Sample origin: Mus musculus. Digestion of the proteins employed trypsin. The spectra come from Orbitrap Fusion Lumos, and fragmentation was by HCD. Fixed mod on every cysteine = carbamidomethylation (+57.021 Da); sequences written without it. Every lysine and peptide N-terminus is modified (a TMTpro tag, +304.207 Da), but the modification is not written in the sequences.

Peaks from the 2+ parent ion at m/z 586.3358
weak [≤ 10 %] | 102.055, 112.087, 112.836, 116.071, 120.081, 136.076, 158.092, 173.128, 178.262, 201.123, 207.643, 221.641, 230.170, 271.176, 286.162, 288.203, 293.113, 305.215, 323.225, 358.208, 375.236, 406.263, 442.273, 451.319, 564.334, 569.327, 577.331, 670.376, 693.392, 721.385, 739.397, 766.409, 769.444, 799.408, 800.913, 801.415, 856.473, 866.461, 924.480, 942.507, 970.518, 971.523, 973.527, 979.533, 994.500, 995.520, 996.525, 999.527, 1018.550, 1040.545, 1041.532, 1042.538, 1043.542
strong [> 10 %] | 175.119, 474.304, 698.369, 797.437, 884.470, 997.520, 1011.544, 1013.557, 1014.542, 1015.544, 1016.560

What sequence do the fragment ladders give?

The precursor has m/z 586.3358 and charge 2+, which gives a neutral mass of 1170.657 Da.

From a start of water plus a proton (19.018), the y ions read from the C-terminal end:
y1 175.119: +156.101 = R
y2 288.203: +113.084 = L/I
y3 375.236: +87.033 = S
y4 474.304: +99.068 = V
y6 766.409: +292.105 = a gap that fits E + Y (order open)
Step from the last y ion to MH+: 405.26 = T with the terminal +304.21

The b-ion series, read from the N-terminus, with a start of 1.007 (one proton):
b1 406.263: +405.256 = T with the terminal +304.21
b2 569.327: +163.064 = Y
b3 698.369: +129.042 = E
b4 797.437: +99.068 = V
b5 884.470: +87.033 = S
From the last b ion to the whole peptide (MH+, less water): 269.18 = a gap that fits L/I + R (order open)

We match the spectrum to TYEVSLR, calculated mass 1170.657 Da. Note that the steps do not separate L from I.

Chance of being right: 99%
Annotated peaks:
175.119: y1 +R
288.203: y2 +L
375.236: y3 +S
474.304: y4 +V
766.409: y6 +YE
406.263: b1 +T
569.327: b2 +Y
698.369: b3 +E
797.437: b4 +V
884.470: b5 +S
158.092: y1-NH3
271.176: y2-NH3
358.208: y3-NH3
866.461: b5-H2O
670.376: a3
769.444: a4
856.473: a5
577.331: precursor-H2O 2+
102.055: imm E
112.087: imm R-NH3
136.076: imm Y
305.215: tag ion